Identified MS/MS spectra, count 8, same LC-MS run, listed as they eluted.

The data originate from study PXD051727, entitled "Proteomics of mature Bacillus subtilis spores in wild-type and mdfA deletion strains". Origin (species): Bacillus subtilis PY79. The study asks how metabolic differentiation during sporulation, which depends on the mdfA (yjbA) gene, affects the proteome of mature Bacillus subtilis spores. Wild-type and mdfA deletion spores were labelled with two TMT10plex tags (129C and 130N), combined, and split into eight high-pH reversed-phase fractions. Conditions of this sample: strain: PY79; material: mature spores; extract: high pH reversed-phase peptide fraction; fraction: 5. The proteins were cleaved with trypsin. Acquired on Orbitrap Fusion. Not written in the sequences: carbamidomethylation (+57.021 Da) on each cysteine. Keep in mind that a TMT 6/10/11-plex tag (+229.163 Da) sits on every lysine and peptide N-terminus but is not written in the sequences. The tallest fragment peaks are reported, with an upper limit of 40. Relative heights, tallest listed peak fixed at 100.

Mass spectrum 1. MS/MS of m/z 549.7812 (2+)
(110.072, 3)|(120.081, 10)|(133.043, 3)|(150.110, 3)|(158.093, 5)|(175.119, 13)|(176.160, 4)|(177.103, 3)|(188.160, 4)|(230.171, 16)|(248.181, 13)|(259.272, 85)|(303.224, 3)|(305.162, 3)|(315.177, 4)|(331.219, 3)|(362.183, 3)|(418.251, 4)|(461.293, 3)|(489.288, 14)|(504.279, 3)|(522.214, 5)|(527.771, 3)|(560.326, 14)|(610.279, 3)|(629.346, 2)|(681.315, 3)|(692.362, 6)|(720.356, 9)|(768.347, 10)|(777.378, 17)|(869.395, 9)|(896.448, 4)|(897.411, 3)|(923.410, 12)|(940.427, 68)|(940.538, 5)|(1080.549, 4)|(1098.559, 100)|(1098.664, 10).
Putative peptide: TSAACGFR [99%]
Molecular formula: C43[13C]4H76N13[15N]O14S | Precursor mass error: -1.1 ppm | Backbone bonds with an ion: 7 of 7 | Measured neutral mass: 1097.548 Da
Peak assignments:
(110.072, 3) = ?|(120.081, 10) = Imm-F|(133.043, 3) = Imm-C(cam)|(150.110, 3) = ?|(158.093, 5) = y1-NH3|(175.119, 13) = y1|(176.160, 4) = ?|(177.103, 3) = ?|(188.160, 4) = ?|(230.171, 16) = whole tag|(248.181, 13) = ?|(259.272, 85) = ?|(303.224, 3) = a1|(305.162, 3) = y2-NH3|(315.177, 4) = ?|(331.219, 3) = b1|(362.183, 3) = y3-NH3|(418.251, 4) = b2|(461.293, 3) = a3|(489.288, 14) = b3|(504.279, 3) = ?|(522.214, 5) = y4-NH3|(527.771, 3) = ?|(560.326, 14) = b4|(610.279, 3) = y5|(629.346, 2) = ?|(681.315, 3) = y6|(692.362, 6) = a5|(720.356, 9) = b5|(768.347, 10) = y7|(777.378, 17) = b6|(869.395, 9) = ?|(896.448, 4) = ?|(897.411, 3) = ?|(923.410, 12) = ?|(940.427, 68) = ?|(940.538, 5) = ?|(1080.549, 4) = ?|(1098.559, 100) = parent|(1098.664, 10) = ?.

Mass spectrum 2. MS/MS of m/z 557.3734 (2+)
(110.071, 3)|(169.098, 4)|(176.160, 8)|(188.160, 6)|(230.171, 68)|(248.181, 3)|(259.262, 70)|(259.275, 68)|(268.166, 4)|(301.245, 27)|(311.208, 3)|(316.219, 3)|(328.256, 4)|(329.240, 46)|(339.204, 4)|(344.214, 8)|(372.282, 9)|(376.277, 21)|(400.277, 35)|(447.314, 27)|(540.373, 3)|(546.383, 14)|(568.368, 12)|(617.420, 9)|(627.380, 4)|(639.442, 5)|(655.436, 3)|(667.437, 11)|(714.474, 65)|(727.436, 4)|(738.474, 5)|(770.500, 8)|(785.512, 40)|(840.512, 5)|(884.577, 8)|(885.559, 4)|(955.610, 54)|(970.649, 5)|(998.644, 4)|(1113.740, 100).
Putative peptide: VAPAVAK [99%]
Molecular formula: C46[13C]8H94N10[15N]2O12 | Precursor mass error: -0.1 ppm | Backbone bonds with an ion: 6 of 6 | Measured neutral mass: 1112.732 Da
Peak assignments:
(110.071, 3) = ?|(169.098, 4) = internal-AP|(176.160, 8) = ?|(188.160, 6) = ?|(230.171, 68) = whole tag|(248.181, 3) = ?|(259.262, 70) = ?|(259.275, 68) = ?|(268.166, 4) = internal-PAV|(301.245, 27) = a1|(311.208, 3) = ?|(316.219, 3) = ?|(328.256, 4) = ?|(329.240, 46) = b1|(339.204, 4) = internal-APAV|(344.214, 8) = ?|(372.282, 9) = a2|(376.277, 21) = y1|(400.277, 35) = b2|(447.314, 27) = y2|(540.373, 3) = a4|(546.383, 14) = y3|(568.368, 12) = b4|(617.420, 9) = y4|(627.380, 4) = ?|(639.442, 5) = a5|(655.436, 3) = ?|(667.437, 11) = b5|(714.474, 65) = y5|(727.436, 4) = ?|(738.474, 5) = b6|(770.500, 8) = ?|(785.512, 40) = y6|(840.512, 5) = ?|(884.577, 8) = ?|(885.559, 4) = ?|(955.610, 54) = ?|(970.649, 5) = ?|(998.644, 4) = ?|(1113.740, 100) = parent.

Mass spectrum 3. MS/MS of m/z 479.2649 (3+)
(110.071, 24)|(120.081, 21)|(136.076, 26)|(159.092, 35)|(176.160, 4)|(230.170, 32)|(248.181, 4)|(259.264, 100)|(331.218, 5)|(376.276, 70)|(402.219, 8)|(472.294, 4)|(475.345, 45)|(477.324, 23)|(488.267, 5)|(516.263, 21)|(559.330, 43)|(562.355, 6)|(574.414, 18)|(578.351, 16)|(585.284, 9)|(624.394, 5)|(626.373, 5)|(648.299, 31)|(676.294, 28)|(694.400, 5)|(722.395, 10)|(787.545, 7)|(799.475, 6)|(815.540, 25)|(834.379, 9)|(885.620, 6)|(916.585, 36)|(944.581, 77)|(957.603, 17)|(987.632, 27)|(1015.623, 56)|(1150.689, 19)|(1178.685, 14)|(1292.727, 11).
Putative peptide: DGNCWVVK [99%]
Molecular formula: C58[13C]8H104N14[15N]2O17S | Precursor mass error: +2.3 ppm | Backbone bonds with an ion: 6 of 7 | Measured neutral mass: 1434.773 Da
Peak assignments:
(110.071, 24) = ?|(120.081, 21) = ?|(136.076, 26) = ?|(159.092, 35) = Imm-W|(176.160, 4) = ?|(230.170, 32) = whole tag|(248.181, 4) = ?|(259.264, 100) = ?|(331.218, 5) = ?|(376.276, 70) = y1|(402.219, 8) = b2|(472.294, 4) = ?|(475.345, 45) = y2|(477.324, 23) = ?|(488.267, 5) = a3|(516.263, 21) = b3|(559.330, 43) = ?|(562.355, 6) = ?|(574.414, 18) = y3|(578.351, 16) = ?|(585.284, 9) = ?|(624.394, 5) = ?|(626.373, 5) = ?|(648.299, 31) = a4|(676.294, 28) = b4|(694.400, 5) = ?|(722.395, 10) = ?|(787.545, 7) = ?|(799.475, 6) = ?|(815.540, 25) = ?|(834.379, 9) = ?|(885.620, 6) = ?|(916.585, 36) = ?|(944.581, 77) = ?|(957.603, 17) = ?|(987.632, 27) = ?|(1015.623, 56) = ?|(1150.689, 19) = ?|(1178.685, 14) = ?|(1292.727, 11) = ?.
Apparently also in the isolation window: KVEEAYNFTK, 4+, precursor 479.78. Ions: 477.324 = y2, 624.394 = y3, 815.540 = b3, 944.581 = b4, 1015.623 = b5, 1178.685 = b6, 1292.727 = b7

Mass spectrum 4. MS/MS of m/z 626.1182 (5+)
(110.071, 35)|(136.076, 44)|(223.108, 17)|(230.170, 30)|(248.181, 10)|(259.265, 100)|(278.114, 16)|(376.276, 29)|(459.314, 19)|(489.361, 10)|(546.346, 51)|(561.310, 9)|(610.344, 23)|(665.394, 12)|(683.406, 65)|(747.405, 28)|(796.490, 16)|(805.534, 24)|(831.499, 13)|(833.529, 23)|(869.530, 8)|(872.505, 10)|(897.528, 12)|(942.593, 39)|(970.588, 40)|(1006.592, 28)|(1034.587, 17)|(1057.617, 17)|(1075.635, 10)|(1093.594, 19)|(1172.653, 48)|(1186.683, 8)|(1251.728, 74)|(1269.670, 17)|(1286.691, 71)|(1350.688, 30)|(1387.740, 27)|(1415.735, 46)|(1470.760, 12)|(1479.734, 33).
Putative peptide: M(+15.99)KYHSNDEISYYNFLHSM(+15.99)K [90%]
Molecular formula: C132[13C]12H215N30[15N]3O40S2 | Precursor mass error: -0.4 ppm | Backbone bonds with an ion: 8 of 18 | Measured neutral mass: 3125.555 Da
Peak assignments:
(110.071, 35) = Imm-H|(136.076, 44) = Imm-Y|(223.108, 17) = ?|(230.170, 30) = whole tag|(248.181, 10) = ?|(259.265, 100) = ?|(278.114, 16) = ?|(376.276, 29) = y1|(459.314, 19) = y2-CH4SO|(489.361, 10) = ?|(546.346, 51) = y3-CH4SO|(561.310, 9) = b5++|(610.344, 23) = y3|(665.394, 12) = ?|(683.406, 65) = y4-CH4SO|(747.405, 28) = y4|(796.490, 16) = y5-CH4SO|(805.534, 24) = ?|(831.499, 13) = ?|(833.529, 23) = b3-CH4SO|(869.530, 8) = a3|(872.505, 10) = ?|(897.528, 12) = b3|(942.593, 39) = ?|(970.588, 40) = b4-CH4SO|(1006.592, 28) = a4|(1034.587, 17) = b4|(1057.617, 17) = b5-CH4SO|(1075.635, 10) = ?|(1093.594, 19) = ?|(1172.653, 48) = ?|(1186.683, 8) = ?|(1251.728, 74) = ?|(1269.670, 17) = ?|(1286.691, 71) = b7-CH4SO|(1350.688, 30) = b7|(1387.740, 27) = ?|(1415.735, 46) = b8-CH4SO|(1470.760, 12) = y10-CH4SO|(1479.734, 33) = b8.

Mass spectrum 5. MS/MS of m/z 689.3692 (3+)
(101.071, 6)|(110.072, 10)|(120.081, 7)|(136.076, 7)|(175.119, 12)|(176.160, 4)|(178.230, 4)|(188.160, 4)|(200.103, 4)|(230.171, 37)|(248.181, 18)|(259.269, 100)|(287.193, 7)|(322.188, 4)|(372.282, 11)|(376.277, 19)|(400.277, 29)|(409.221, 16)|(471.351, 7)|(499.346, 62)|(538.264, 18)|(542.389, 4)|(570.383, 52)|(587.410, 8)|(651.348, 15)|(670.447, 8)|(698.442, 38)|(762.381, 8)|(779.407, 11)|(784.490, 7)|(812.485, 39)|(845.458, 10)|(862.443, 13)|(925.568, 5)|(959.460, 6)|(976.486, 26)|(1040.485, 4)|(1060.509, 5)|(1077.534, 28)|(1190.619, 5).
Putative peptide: GIVAQNLTNM(+15.99)QIESFR [99%]
Molecular formula: C86[13C]4H149N24[15N]O28S | Precursor mass error: +1.4 ppm | Backbone bonds with an ion: 14 of 15 | Measured neutral mass: 2065.086 Da
Peak assignments:
(101.071, 6) = Imm-Q|(110.072, 10) = ?|(120.081, 7) = Imm-F|(136.076, 7) = ?|(175.119, 12) = y1|(176.160, 4) = ?|(178.230, 4) = ?|(188.160, 4) = ?|(200.103, 4) = internal-AQ|(230.171, 37) = whole tag|(248.181, 18) = ?|(259.269, 100) = ?|(287.193, 7) = b1|(322.188, 4) = y2|(372.282, 11) = a2|(376.277, 19) = ?|(400.277, 29) = b2|(409.221, 16) = y3|(471.351, 7) = a3|(499.346, 62) = b3|(538.264, 18) = y4|(542.389, 4) = a4|(570.383, 52) = b4|(587.410, 8) = ?|(651.348, 15) = y5|(670.447, 8) = a5|(698.442, 38) = b5|(762.381, 8) = y6-NH3|(779.407, 11) = y6|(784.490, 7) = a6|(812.485, 39) = b6|(845.458, 10) = ?|(862.443, 13) = y7-CH4SO|(925.568, 5) = b7|(959.460, 6) = ?|(976.486, 26) = y8-CH4SO|(1040.485, 4) = y8|(1060.509, 5) = ?|(1077.534, 28) = y9-CH4SO|(1190.619, 5) = y10-CH4SO.

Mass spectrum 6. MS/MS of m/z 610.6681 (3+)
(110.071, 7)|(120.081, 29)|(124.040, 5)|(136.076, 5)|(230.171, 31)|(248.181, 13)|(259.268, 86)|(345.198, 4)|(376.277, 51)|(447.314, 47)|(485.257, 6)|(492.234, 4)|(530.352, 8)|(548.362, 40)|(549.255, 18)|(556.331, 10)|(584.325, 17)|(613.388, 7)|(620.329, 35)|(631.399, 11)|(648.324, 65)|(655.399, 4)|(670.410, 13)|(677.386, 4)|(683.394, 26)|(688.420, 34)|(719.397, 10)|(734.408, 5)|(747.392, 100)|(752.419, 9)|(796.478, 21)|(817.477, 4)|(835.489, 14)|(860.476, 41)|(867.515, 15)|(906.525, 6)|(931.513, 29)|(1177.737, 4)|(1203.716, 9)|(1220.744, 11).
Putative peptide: DM(+15.99)GVVLAFGM(+15.99)TAK [99%]
Molecular formula: C75[13C]8H138N16[15N]2O23S2 | Precursor mass error: -0.4 ppm | Backbone bonds with an ion: 11 of 12 | Measured neutral mass: 1828.982 Da
Peak assignments:
(110.071, 7) = ?|(120.081, 29) = Imm-F|(124.040, 5) = ?|(136.076, 5) = ?|(230.171, 31) = whole tag|(248.181, 13) = ?|(259.268, 86) = ?|(345.198, 4) = b1|(376.277, 51) = y1|(447.314, 47) = y2|(485.257, 6) = b3-CH4SO|(492.234, 4) = b2|(530.352, 8) = y3-H2O|(548.362, 40) = y3|(549.255, 18) = b3|(556.331, 10) = ?|(584.325, 17) = b4-CH4SO|(613.388, 7) = ?|(620.329, 35) = a4|(631.399, 11) = y4-CH4SO|(648.324, 65) = b4|(655.399, 4) = ?|(670.410, 13) = ?|(677.386, 4) = y4-H2O|(683.394, 26) = b5-CH4SO|(688.420, 34) = y5-CH4SO|(719.397, 10) = a5|(734.408, 5) = y5-H2O|(747.392, 100) = b5|(752.419, 9) = y5|(796.478, 21) = b6-CH4SO|(817.477, 4) = ?|(835.489, 14) = y6-CH4SO|(860.476, 41) = b6|(867.515, 15) = b7-CH4SO|(906.525, 6) = y7-CH4SO|(931.513, 29) = b7|(1177.737, 4) = ?|(1203.716, 9) = ?|(1220.744, 11) = ?.

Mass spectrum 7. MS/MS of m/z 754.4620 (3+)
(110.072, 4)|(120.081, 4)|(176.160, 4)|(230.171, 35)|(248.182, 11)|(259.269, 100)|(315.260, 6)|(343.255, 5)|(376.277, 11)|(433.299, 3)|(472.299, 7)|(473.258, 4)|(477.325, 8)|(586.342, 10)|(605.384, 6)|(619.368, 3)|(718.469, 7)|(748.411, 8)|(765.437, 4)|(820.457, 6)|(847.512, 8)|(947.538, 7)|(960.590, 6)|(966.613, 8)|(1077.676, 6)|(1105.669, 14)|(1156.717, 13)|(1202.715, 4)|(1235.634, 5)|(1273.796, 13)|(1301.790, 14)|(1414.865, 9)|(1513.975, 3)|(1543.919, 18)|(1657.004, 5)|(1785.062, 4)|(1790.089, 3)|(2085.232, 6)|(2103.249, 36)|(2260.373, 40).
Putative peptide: LEFEKPVIELQTK [99%]
Molecular formula: C97[13C]12H180N19[15N]3O28 | Precursor mass error: -0.4 ppm | Backbone bonds with an ion: 12 of 12 | Measured neutral mass: 2260.364 Da
Peak assignments:
(110.072, 4) = ?|(120.081, 4) = Imm-F|(176.160, 4) = ?|(230.171, 35) = whole tag|(248.182, 11) = ?|(259.269, 100) = ?|(315.260, 6) = a1|(343.255, 5) = b1|(376.277, 11) = y1|(433.299, 3) = ?|(472.299, 7) = b2|(473.258, 4) = ?|(477.325, 8) = y2|(586.342, 10) = ?|(605.384, 6) = y3|(619.368, 3) = b3|(718.469, 7) = y4|(748.411, 8) = b4|(765.437, 4) = ?|(820.457, 6) = ?|(847.512, 8) = y5|(947.538, 7) = ?|(960.590, 6) = y6|(966.613, 8) = ?|(1077.676, 6) = a5|(1105.669, 14) = b5|(1156.717, 13) = y8|(1202.715, 4) = b6|(1235.634, 5) = ?|(1273.796, 13) = a7|(1301.790, 14) = b7|(1414.865, 9) = b8|(1513.975, 3) = y9|(1543.919, 18) = b9|(1657.004, 5) = b10|(1785.062, 4) = b11|(1790.089, 3) = y11|(2085.232, 6) = ?|(2103.249, 36) = ?|(2260.373, 40) = ?.

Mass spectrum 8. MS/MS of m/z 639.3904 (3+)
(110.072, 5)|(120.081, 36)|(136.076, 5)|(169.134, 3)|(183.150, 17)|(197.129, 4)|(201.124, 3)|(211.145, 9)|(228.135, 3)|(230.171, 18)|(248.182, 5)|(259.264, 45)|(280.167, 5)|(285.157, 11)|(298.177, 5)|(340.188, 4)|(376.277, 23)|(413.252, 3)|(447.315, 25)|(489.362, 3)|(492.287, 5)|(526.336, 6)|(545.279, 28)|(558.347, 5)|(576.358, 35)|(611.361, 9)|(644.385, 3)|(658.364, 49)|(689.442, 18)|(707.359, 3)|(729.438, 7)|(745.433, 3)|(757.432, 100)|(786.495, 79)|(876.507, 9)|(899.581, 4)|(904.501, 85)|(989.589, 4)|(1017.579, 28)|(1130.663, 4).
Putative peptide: EADLVFLLPLEAK [99%]
Molecular formula: C85[13C]8H152N16[15N]2O24 | Precursor mass error: +3.0 ppm | Backbone bonds with an ion: 10 of 12 | Measured neutral mass: 1915.149 Da
Peak assignments:
(110.072, 5) = ?|(120.081, 36) = Imm-F|(136.076, 5) = ?|(169.134, 3) = ?|(183.150, 17) = internal-LP-CO|(197.129, 4) = ?|(201.124, 3) = ?|(211.145, 9) = internal-LP|(228.135, 3) = ?|(230.171, 18) = whole tag|(248.182, 5) = ?|(259.264, 45) = ?|(280.167, 5) = y3-NH3++|(285.157, 11) = ?|(298.177, 5) = ?|(340.188, 4) = internal-PLE|(376.277, 23) = y1|(413.252, 3) = ?|(447.315, 25) = y2|(489.362, 3) = ?|(492.287, 5) = ?|(526.336, 6) = ?|(545.279, 28) = b3|(558.347, 5) = y3-H2O|(576.358, 35) = y3|(611.361, 9) = ?|(644.385, 3) = ?|(658.364, 49) = b4|(689.442, 18) = y4|(707.359, 3) = ?|(729.438, 7) = a5|(745.433, 3) = ?|(757.432, 100) = b5|(786.495, 79) = y5|(876.507, 9) = a6|(899.581, 4) = y6|(904.501, 85) = b6|(989.589, 4) = a7|(1017.579, 28) = b7|(1130.663, 4) = b8.